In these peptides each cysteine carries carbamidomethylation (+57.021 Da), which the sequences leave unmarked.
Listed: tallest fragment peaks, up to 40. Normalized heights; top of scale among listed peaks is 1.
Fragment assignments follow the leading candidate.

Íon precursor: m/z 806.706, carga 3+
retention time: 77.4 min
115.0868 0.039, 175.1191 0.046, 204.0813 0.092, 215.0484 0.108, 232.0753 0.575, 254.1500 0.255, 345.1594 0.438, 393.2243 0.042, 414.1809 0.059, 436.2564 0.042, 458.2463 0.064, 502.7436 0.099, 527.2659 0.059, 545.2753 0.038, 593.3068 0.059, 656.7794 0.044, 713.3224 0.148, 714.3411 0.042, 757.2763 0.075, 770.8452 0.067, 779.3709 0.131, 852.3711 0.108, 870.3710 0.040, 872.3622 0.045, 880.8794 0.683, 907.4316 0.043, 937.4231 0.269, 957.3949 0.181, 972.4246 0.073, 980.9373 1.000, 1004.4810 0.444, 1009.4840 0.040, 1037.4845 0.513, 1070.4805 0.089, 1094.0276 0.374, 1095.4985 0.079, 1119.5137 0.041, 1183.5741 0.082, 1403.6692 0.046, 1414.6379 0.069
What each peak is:
- 175.1191: y1 +R
- 393.2243: y3 +FA
- 593.3068: y5 +AE
- 779.3709: y7 +GE
- 907.4316: y8 +Q
- 1004.4810: y9 +P
- 502.7436: y9(2+)
- 1119.5137: y10 +D
- 1403.6692: y13 +IGN
- 770.8452: y14(2+) +D[Cation:Na]
- 852.3711: y15(2+) +Y
- 880.8794: y16(2+) +G
- 937.4231: y17(2+) +L
- 980.9373: y18(2+) +S
- 1037.4845: y19(2+) +I
- 1094.0276: y20(2+) +L
- 232.0753: b2 +AC
- 345.1594: b3 +L
- 458.2463: b4 +I
- 545.2753: b5 +S
- 1414.6379: b13
- 872.3622: y16-NH3(2+)
- 972.4246: y18-NH3(2+)
- 527.2659: b5-H2O
- 204.0813: a2
Call: ACLISLGYDIGNDPQGEAEFAR with a sodium ion in place of a proton (+21.982 Da); the site is not settled (very likely, 90%)
From protein: Alpha-actinin-1 (Actn1, Q7TPR4)
Location: 773-794
Organism: Mus musculus
Precursor neutral mass: 2417.096 Da

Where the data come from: This sample is of Mus musculus origin. Experimental condition: material: primary myoblasts; genotype: floxed control (Tnf flox); time: 2 days differentiation; extract: nuclear protein fraction. Digested with trypsin. Fragment spectra were generated by HCD and measured on Orbitrap Exploris 480.